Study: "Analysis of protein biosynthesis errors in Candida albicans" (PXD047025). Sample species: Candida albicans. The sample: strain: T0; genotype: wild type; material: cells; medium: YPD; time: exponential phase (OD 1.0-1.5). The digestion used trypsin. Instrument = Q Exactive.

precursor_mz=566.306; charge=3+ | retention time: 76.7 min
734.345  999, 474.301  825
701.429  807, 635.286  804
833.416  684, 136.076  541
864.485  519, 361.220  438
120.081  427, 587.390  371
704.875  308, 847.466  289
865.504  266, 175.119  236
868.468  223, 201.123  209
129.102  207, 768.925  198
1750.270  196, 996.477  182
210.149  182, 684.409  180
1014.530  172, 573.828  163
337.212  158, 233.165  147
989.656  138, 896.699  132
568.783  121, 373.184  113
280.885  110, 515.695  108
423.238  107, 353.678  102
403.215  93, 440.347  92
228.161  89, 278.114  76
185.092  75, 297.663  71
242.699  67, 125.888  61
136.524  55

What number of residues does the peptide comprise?
It contains 14 residues.

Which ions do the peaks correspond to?
175.119	y1 +R
361.220	y3 +SV
474.301	y4 +L
587.390	y5 +L
701.429	y6 +N
864.485	y7 +Y
373.184	b3 +TN[+0.9840]R
635.286	b5 +FD
734.345	b6 +V
833.416	b7 +V
996.477	b8 +Y
684.409	y6-NH3
847.466	y7-NH3
201.123	internal LS
278.114	internal YN
120.081	imm(F)
136.076	imm(Y)

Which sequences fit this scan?
TN[+0.9840]RFDVVYNLLSVR [probable]

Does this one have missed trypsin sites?
The count is 1, after R3.

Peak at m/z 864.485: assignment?
m/z 864.485 corresponds to y7, i.e. the last 7 residues (YNLLSVR), charge 1+.